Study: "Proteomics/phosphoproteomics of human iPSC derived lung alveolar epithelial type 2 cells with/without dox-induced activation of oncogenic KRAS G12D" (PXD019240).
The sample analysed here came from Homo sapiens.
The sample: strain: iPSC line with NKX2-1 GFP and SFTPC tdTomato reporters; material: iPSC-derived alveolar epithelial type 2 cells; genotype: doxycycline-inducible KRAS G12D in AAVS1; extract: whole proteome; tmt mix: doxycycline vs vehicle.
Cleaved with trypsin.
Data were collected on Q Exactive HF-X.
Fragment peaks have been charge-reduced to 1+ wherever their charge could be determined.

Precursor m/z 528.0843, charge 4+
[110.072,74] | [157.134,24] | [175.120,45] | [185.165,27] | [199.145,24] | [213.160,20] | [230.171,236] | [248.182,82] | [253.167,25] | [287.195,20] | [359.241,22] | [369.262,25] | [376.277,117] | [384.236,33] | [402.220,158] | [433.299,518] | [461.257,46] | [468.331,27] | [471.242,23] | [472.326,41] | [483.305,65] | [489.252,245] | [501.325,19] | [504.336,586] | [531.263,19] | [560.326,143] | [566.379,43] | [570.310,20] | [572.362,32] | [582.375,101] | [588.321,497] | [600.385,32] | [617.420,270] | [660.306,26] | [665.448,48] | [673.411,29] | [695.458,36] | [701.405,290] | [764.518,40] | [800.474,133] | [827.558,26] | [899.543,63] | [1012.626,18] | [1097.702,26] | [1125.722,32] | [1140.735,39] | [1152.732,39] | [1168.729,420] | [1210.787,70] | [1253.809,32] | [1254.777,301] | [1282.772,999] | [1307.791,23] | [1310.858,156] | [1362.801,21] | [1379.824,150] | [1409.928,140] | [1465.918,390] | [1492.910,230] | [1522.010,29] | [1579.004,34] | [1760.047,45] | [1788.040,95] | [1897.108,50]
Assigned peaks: 185.165: VI-CO internal | 199.145: VV internal | 213.160: VI internal | 230.171: tag ion | 287.195: b1 | 369.262: VLR internal | 376.277: y1 | 384.236: LRN internal | 402.220: b2 | 433.299: y2 | 461.257: a3 | 468.331: VVLR internal | 471.242: b3-H2O | 483.305: VLRN internal | 489.252: b3 | 504.336: y3 | 560.326: a4 | 570.310: b4-H2O | 588.321: b4 | 617.420: y4 | 673.411: a5 | 701.405: b5 | 800.474: b6 | 827.558: y6 | 899.543: b7 | 1012.626: b8 | 1097.702: y8 | 1140.735: a9 | 1168.729: b9 | 1210.787: y9 | 1254.777: a10 | 1282.772: b10 | 1362.801: b11-NH3 | 1379.824: b11 | 1492.910: b12 | 1522.010: y12
Top candidate: [TMT6plex]-GDSVIVVLRNPLIAGK[TMT6plex] (0.99)
Modifications: a TMT 6/10/11-plex tag on the N-terminus and a TMT 6/10/11-plex tag on K16 | Molecular formula: C90[13C]8H171N23[15N]2O25 | Calculated mass: 2108.3087 Da | Share of listed intensity explained: 77% | Species: Homo sapiens | Observed mass: 2108.308 Da | Order taken from the database: none